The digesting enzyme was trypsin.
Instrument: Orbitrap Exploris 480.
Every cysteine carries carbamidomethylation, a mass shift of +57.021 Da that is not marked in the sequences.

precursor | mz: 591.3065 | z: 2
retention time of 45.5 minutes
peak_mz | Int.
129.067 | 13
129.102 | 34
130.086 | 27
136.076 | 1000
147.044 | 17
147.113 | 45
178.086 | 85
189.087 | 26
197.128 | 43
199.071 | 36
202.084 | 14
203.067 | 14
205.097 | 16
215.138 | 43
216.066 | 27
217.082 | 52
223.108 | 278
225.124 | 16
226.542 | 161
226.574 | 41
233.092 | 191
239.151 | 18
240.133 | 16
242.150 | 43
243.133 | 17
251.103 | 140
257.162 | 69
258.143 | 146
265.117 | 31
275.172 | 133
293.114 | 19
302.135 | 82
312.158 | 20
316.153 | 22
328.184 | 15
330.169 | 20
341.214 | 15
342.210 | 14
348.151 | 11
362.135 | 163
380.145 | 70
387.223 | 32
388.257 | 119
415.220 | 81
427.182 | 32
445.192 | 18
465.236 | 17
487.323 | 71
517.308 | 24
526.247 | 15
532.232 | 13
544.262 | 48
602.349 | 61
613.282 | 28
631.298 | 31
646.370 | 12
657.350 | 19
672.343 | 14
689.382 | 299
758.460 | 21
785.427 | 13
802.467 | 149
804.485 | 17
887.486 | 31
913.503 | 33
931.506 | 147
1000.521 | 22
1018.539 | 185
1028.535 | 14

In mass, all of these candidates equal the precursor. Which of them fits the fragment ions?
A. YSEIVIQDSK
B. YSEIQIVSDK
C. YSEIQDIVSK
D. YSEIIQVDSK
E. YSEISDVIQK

Final answer: E, YSEISDVIQK.

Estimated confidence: 99%
Ions assigned: 147.113 (y1 +K); 275.172 (y2 +Q); 388.257 (y3 +I); 487.323 (y4 +V); 602.349 (y5 +D); 689.382 (y6 +S); 802.467 (y7 +I); 931.506 (y8 +E); 1018.539 (y9 +S); 251.103 (b2 +YS); 380.145 (b3 +E); 129.102 (y1-H2O); 130.086 (y1-NH3); 257.162 (y2-H2O); 258.143 (y2-NH3); 913.503 (y8-H2O); 233.092 (b2-H2O); 362.135 (b3-H2O); 223.108 (a2); 189.087 (internal-SE-CO); 199.071 (internal-SE-H2O); 203.067 (internal-SD); 215.138 (internal-EI-CO); 217.082 (internal-SE); 225.124 (internal-EI-H2O); 242.150 (internal-IQ); 243.133 (internal-EI); 302.135 (internal-SDV); 316.153 (internal-ISD); 328.184 (internal-DVI); 415.220 (internal-ISDV); 445.192 (internal-EISD); 136.076 (imm Y)